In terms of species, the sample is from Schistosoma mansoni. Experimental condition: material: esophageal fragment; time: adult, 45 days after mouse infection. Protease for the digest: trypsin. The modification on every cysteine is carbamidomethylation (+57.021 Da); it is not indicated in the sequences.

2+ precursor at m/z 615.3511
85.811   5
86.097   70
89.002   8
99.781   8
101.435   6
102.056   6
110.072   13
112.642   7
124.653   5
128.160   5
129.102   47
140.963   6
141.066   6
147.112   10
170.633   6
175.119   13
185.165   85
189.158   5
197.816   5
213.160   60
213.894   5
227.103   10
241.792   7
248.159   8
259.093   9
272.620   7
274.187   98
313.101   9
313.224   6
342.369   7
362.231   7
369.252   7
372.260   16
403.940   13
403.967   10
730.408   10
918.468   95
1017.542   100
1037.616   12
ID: VIVGMAAESPKK
Assignment confidence: 99%
Chemical formula: C54H96N14O16S | Calculated mass: 1228.6849 Da | Error: +2.2 ppm | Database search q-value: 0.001 | Source protein: Dehydrogenase/reductase SDR family member 1 (A0A5K4F1L1) | Taxon: Schistosoma mansoni | Measured neutral mass: 1228.688 Da | Order not fixed by the main ion series: V1-I2, A6-S9, P10-K11
Interpreted peaks:
  86.10 L/I immonium
  102.06 E immonium
  129.10 y1-H2O
  147.11 y1
  185.17 a2
  213.16 b2
  369.25 b4
  372.26 y3
  730.41 y7
  918.47 y9
  1017.54 y10